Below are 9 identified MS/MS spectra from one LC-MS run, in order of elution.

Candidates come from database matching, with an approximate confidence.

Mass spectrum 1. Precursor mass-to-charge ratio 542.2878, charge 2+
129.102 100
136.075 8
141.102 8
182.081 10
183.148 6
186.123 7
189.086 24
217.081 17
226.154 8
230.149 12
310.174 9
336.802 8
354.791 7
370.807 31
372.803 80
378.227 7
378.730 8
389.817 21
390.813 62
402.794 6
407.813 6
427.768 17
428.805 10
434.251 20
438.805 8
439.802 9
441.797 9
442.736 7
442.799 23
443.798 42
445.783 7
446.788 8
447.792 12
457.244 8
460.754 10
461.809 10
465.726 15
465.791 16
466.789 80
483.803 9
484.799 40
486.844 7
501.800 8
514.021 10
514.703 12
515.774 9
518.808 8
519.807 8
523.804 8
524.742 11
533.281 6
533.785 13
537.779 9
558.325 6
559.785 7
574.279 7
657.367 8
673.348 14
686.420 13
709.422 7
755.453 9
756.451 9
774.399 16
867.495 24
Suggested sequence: SEGTKAVTKY, good, 90%
Order not fixed by the main ion series: S1-E2, G3-T4, K5-A6
Ion assignments: {"136.075": "immonium Y", "182.081": "y1+", "189.086": "a2+", "217.081": "b2+", "310.174": "y2+", "434.251": "y8++", "533.281": "prec-H2O++", "574.279": "b6+", "673.348": "b7+", "709.422": "y6+", "774.399": "b8+", "867.495": "y8+"}

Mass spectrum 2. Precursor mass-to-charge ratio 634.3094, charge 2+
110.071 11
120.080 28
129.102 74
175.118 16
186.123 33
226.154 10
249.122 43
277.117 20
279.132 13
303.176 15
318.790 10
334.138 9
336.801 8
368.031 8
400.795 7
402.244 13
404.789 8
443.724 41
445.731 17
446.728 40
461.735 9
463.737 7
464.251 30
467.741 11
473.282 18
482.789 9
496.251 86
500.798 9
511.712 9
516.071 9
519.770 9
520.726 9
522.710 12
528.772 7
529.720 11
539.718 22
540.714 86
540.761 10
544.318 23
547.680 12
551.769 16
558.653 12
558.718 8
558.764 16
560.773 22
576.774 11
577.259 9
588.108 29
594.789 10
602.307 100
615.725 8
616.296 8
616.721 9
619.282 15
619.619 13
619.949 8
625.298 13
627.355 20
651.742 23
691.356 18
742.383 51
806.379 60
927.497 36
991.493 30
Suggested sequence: FEGKDM(+15.99)AAVQR, firm, 99%
Order not fixed by the main ion series: none
Ion assignments: {"120.080": "immonium F", "175.118": "y1+", "249.122": "a2+", "277.117": "b2+", "303.176": "y2+", "334.138": "b3+", "402.244": "y3+", "464.251": "y9-CH4SO++", "467.741": "y8++", "473.282": "y4+", "496.251": "y9++", "528.772": "y10-CH4SO++", "544.318": "y5+", "551.769": "y10-H2O++", "560.773": "y10++", "577.259": "b5+", "602.307": "prec-CH4SO++", "625.298": "prec-H2O++", "627.355": "y6-CH4SO+", "691.356": "y6+", "742.383": "y7-CH4SO+", "806.379": "y7+", "927.497": "y9-CH4SO+", "991.493": "y9+"}

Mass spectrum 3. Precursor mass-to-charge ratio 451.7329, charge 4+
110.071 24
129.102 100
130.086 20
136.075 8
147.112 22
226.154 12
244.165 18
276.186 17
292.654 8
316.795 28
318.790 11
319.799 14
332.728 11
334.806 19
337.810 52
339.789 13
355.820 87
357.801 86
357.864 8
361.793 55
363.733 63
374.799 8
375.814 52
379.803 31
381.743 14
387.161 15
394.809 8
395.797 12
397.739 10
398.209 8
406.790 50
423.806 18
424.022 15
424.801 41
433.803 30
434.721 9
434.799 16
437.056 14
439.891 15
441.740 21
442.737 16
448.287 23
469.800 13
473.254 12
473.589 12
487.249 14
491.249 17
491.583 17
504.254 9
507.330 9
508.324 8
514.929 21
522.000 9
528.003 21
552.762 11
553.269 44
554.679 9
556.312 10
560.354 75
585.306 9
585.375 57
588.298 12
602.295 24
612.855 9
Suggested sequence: DRDTYRRSAVPPGADK, good, 85% / another sequence or form, speculative, 15%
Order not fixed by the main ion series: D1-D3, T4-V10, P12-G13
Ion assignments: {"129.102": "y1-H2O+", "130.086": "y1-NH3+", "136.075": "immonium Y", "147.112": "y1+", "292.654": "y6++", "387.161": "b3+", "439.891": "b11+++", "473.254": "y13+++", "473.589": "y13+++ iso1", "487.249": "y5+", "491.249": "b13+++", "491.583": "b13+++ iso1", "514.929": "b14+++", "552.762": "b9-NH3++", "553.269": "b15+++", "602.295": "b10-NH3++"}

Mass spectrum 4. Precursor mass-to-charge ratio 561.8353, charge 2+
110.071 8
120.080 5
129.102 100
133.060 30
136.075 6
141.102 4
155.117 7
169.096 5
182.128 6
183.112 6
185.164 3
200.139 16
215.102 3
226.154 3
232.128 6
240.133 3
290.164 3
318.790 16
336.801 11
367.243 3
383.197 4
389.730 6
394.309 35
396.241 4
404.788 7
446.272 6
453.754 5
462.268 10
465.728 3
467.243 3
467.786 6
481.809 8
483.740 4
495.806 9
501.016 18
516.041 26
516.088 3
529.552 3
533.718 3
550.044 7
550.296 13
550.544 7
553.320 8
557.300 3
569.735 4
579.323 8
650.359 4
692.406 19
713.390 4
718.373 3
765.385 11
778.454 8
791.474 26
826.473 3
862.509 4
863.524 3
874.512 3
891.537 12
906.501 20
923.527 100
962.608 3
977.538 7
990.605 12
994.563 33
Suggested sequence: KAPIRPDIVN, firm, 99%
Order not fixed by the main ion series: R5-D7
Ion assignments: {"133.060": "y1+", "141.102": "internal-AP-CO", "169.096": "internal-AP", "182.128": "b2-H2O+", "183.112": "b2-NH3+", "200.139": "b2+", "215.102": "y2-NH3+", "232.128": "y2+", "367.243": "internal-PIR", "389.730": "b7++", "446.272": "b8++", "453.754": "y8-NH3++", "462.268": "y8++", "495.806": "b9++", "553.320": "prec-NH3++", "579.323": "internal-PIRPD", "692.406": "internal-PIRPDI", "713.390": "y6+", "778.454": "b7+", "826.473": "y7+", "874.512": "b8-NH3+", "891.537": "b8+", "906.501": "y8-NH3+", "923.527": "y8+", "962.608": "a9+", "977.538": "y9-NH3+", "990.605": "b9+", "994.563": "y9+"}

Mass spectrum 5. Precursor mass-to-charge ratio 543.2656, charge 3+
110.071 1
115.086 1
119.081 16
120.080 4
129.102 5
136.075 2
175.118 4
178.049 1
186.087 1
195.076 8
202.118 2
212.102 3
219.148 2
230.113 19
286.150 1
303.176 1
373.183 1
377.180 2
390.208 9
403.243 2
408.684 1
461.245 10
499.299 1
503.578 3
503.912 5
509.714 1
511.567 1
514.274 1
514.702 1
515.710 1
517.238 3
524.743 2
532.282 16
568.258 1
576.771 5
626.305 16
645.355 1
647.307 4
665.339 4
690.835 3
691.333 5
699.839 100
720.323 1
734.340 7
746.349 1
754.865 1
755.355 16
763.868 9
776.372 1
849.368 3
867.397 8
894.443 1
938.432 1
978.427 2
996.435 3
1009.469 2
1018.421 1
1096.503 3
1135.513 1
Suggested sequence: TQFVRFDSDAASQR, firm, 99%
Order not fixed by the main ion series: none
Ion assignments: {"120.080": "immonium F", "175.118": "y1+", "202.118": "a2+", "212.102": "b2-H2O+", "230.113": "b2+", "286.150": "y2-NH3+", "303.176": "y2+", "373.183": "y3-NH3+", "377.180": "b3+", "390.208": "y3+", "403.243": "internal-FVR", "461.245": "y4+", "514.274": "y5-H2O+", "532.282": "y5+", "568.258": "y10-NH3++", "576.771": "y10++", "626.305": "y11++", "647.307": "y6+", "690.835": "y12-H2O++", "691.333": "y12-H2O++ iso1", "699.839": "y12++", "734.340": "y7+", "754.865": "y13-H2O++", "755.355": "y13-NH3++", "763.868": "y13++", "849.368": "y8+", "894.443": "b7+", "978.427": "y9-H2O+", "996.435": "y9+", "1096.503": "b9+", "1135.513": "y10-NH3+"}

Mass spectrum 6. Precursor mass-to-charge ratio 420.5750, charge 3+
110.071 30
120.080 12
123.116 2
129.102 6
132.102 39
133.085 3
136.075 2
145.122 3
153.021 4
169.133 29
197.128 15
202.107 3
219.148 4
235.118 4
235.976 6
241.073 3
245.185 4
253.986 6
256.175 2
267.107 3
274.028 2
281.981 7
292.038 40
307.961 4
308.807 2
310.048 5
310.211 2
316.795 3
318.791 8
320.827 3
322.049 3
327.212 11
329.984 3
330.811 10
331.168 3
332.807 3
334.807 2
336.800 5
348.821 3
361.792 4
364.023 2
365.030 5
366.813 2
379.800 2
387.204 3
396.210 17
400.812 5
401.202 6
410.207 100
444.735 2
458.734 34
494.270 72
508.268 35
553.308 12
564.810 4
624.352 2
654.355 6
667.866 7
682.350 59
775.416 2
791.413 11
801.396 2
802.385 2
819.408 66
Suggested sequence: RVAPEEHPVLL, firm, 98%
Order not fixed by the main ion series: R1-V2, P4-E5
Ion assignments: {"110.071": "immonium H", "120.080": "b2-NH3++", "132.102": "y1+", "169.133": "internal-PV-CO", "197.128": "internal-PV", "235.118": "internal-HP", "245.185": "y2+", "256.175": "b2+", "267.107": "internal-EH", "310.211": "internal-PVL", "327.212": "b3+", "401.202": "b7-H2O++", "410.207": "b7++", "458.734": "b8++", "508.268": "b9++", "553.308": "b5+", "564.810": "b10++", "654.355": "a6+", "682.350": "b6+", "791.413": "a7+", "801.396": "b7-H2O+", "802.385": "b7-NH3+", "819.408": "b7+"}

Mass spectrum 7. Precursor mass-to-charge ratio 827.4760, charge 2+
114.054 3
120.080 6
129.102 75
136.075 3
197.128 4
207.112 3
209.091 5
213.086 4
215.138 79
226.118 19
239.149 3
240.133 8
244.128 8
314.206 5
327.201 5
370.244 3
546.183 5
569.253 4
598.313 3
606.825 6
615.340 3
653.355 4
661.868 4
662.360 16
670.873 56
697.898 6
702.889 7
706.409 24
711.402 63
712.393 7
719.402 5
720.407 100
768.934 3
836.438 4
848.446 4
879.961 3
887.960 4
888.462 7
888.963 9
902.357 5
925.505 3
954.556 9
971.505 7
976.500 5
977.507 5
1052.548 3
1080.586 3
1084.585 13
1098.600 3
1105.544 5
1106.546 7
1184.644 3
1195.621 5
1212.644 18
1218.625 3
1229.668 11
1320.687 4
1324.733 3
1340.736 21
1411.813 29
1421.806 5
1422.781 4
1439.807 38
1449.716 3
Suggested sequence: KQIWRIEGSNKVPV, firm, 99%
Order not fixed by the main ion series: K1-I3, W4-E7, G8-S9
Ion assignments: {"197.128": "y2-H2O+", "215.138": "y2+", "239.149": "b2-H2O+", "240.133": "b2-NH3+", "314.206": "y3+", "370.244": "b3+", "598.313": "b10-NH3++", "606.825": "b10++", "661.868": "b11-H2O++", "662.360": "b11-NH3++", "670.873": "b11++", "711.402": "b12-H2O++", "720.407": "b12++", "768.934": "b13++", "954.556": "b7+", "1080.586": "b9-H2O+", "1098.600": "b9+", "1184.644": "a10+", "1195.621": "b10-NH3+", "1212.644": "b10+", "1340.736": "b11+", "1411.813": "a12+", "1421.806": "b12-H2O+", "1422.781": "b12-NH3+", "1439.807": "b12+"}

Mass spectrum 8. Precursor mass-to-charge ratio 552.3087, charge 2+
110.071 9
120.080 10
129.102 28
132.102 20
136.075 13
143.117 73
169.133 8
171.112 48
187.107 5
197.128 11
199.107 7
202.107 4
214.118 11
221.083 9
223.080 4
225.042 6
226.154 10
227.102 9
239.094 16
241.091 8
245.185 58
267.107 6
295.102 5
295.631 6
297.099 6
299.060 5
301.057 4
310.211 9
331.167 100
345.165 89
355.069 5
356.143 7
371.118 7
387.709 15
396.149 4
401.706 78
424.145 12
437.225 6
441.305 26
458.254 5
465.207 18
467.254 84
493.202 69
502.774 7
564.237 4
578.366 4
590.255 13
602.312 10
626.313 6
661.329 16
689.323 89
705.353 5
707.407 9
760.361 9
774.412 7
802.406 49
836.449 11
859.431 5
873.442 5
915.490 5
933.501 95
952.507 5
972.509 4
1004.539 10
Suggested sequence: VAPEEHPVLL, firm, 99%
Order not fixed by the main ion series: none
Ion assignments: {"110.071": "immonium H", "132.102": "y1+", "143.117": "a2+", "171.112": "b2+", "245.185": "y2+", "310.211": "internal-PVL", "356.143": "internal-PEE", "396.149": "internal-EEH", "441.305": "y4+", "458.254": "y8-H2O++", "467.254": "y8++", "493.202": "internal-PEEH", "502.774": "y9++", "578.366": "y5+", "590.255": "internal-PEEHP", "689.323": "internal-PEEHPV", "707.407": "y6+", "760.361": "b7+", "836.449": "y7+", "859.431": "b8+", "915.490": "y8-H2O+", "933.501": "y8+", "972.509": "b9+", "1004.539": "y9+"}

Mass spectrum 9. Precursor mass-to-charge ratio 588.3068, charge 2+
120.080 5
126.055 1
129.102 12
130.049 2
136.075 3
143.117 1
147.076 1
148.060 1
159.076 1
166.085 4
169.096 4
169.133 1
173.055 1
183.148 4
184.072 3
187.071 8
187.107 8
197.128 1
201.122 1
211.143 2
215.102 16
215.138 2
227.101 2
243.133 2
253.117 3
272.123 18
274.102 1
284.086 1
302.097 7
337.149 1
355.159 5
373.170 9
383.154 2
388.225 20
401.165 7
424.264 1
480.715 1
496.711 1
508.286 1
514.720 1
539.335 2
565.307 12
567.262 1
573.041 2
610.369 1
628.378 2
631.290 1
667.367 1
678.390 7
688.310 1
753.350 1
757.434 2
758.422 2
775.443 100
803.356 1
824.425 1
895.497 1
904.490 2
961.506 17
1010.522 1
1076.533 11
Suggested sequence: VDGEPLGRVSF, firm, 99%
Order not fixed by the main ion series: none
Ion assignments: {"120.080": "immonium F", "159.076": "internal-GE-CO", "166.085": "y1+", "173.055": "internal-DG", "183.148": "internal-PL-CO", "187.071": "internal-GE", "187.107": "a2+", "211.143": "internal-PL", "215.102": "b2+", "227.101": "internal-EP", "253.117": "y2+", "272.123": "b3+", "284.086": "internal-DGE-H2O", "302.097": "internal-DGE", "373.170": "a4+", "383.154": "b4-H2O+", "388.225": "y7++", "401.165": "b4+", "424.264": "internal-PLGR", "508.286": "y4+", "565.307": "y5+", "610.369": "internal-PLGRVS", "678.390": "y6+", "757.434": "y7-H2O+", "758.422": "y7-NH3+", "775.443": "y7+", "824.425": "b8+", "904.490": "y8+", "961.506": "y9+", "1010.522": "b10+", "1076.533": "y10+"}

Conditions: Organism of origin: Homo sapiens. HLA class I (W6/32) and class II (Tü39, L243) peptide complexes immunoaffinity purified from tissue; peptides analysed by reversed-phase nanoLC-MS/MS on LTQ Orbitrap, five technical replicates per sample; Proteome Discoverer search, unspecific cleavage, 5% FDR. Experimental condition: material: tumor tissue; clinical group: clear cell renal cell carcinoma; extract: HLA class II peptides (Tü39 and L243 immunoprecipitation). Digestion: none; peptides measured without protease treatment. Fragmentation was carried out by HCD, with LTQ Orbitrap as the instrument.